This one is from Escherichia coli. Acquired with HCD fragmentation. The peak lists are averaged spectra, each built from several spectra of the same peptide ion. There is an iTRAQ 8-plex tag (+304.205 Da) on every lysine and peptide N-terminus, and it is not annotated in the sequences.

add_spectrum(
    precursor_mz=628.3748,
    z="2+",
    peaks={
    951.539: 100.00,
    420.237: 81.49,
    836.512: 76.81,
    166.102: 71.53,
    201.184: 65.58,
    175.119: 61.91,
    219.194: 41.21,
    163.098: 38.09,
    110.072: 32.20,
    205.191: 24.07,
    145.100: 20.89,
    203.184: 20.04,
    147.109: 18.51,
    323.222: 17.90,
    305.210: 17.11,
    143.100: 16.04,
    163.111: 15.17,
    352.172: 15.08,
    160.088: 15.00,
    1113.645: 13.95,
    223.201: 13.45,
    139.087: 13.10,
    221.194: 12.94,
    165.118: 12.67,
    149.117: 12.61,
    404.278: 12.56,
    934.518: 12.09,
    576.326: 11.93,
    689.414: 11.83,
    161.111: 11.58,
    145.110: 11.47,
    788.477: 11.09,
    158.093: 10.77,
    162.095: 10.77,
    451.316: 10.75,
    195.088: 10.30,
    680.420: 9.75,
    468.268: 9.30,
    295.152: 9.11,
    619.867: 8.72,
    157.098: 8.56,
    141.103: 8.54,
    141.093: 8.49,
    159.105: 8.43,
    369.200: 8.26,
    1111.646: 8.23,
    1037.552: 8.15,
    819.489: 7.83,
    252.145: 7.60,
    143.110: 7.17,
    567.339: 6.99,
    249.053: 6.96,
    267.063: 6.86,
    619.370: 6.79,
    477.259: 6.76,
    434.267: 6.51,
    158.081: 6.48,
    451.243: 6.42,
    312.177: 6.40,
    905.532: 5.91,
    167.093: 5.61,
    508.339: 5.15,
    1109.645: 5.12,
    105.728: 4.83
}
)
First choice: N[Deamidated]GVIVVGHR (confidence 0.99)
Modifications: deamidation on N1 | Molecular formula: C48[13C]7H94N17[15N]O15 | Cleavages seen: 8 of 8 | Order not fixed by the main ion series: none
Matched peaks: 175.119 = y1, 312.177 = y2, 369.200 = y3, 468.268 = y4, 567.339 = y5, 680.420 = y6, 836.512 = y8, 420.237 = b1, 477.259 = b2, 576.326 = b3, 689.414 = b4, 788.477 = b5, 158.093 = y1-NH3, 295.152 = y2-NH3, 352.172 = y3-NH3, 451.243 = y4-NH3, 819.489 = y8-NH3, 619.370 = precursor-H2O 2+, 619.867 = precursor-NH3 2+, 110.072 = imm. H, 305.210 = tag ion